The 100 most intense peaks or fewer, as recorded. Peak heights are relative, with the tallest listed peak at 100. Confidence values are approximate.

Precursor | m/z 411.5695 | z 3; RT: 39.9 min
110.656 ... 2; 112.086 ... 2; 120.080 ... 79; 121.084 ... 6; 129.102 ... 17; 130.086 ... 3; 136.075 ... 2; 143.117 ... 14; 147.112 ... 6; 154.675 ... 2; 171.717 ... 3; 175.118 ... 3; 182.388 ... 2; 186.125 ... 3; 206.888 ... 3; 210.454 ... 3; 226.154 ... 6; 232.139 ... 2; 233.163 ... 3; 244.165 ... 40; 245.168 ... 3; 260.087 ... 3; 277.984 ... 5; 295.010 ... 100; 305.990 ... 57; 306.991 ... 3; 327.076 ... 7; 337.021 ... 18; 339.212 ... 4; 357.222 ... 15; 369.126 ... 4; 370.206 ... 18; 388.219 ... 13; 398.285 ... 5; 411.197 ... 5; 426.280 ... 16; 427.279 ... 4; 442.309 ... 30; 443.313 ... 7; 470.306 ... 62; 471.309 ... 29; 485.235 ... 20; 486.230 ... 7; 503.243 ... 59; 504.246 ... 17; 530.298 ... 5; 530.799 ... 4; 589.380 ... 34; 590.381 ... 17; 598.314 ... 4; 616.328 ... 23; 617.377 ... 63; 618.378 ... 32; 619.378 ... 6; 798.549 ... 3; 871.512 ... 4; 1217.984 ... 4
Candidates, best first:
* RVTLFLN[+0.9840]GSPK (prob. 99%)
PTMs: deamidation on N7
Molecular formula: C56H93N15O16
Matched intensity: 67%
Bonds covered: 7 of 10
Organism: Homo sapiens
Observed mass: 1231.687 Da
Stretches of unproven order: R1-T3, G8-S9
Interpreted peaks:
112.086: imm(R-NH3)
120.080: b2-NH3^2
129.102: y1-H2O
130.086: y1-NH3
147.112: y1
226.154: y2-H2O
244.165: y2
245.168: y2 iso1
260.087: internal N[+0.9840]GS
339.212: b3-H2O
357.222: b3
370.206: y4-H2O
388.219: y4
442.309: a4
443.313: a4 iso1
470.306: b4
471.309: b4 iso1
485.235: y5-H2O
503.243: y5
504.246: y5 iso1
589.380: a5
590.381: a5 iso1
598.314: y6-H2O
616.328: y6
617.377: b5
618.378: b5 iso1
619.378: b5 iso2

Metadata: The material is from Homo sapiens. The digestion used trypsin. MS2 fragmentation method: HCD.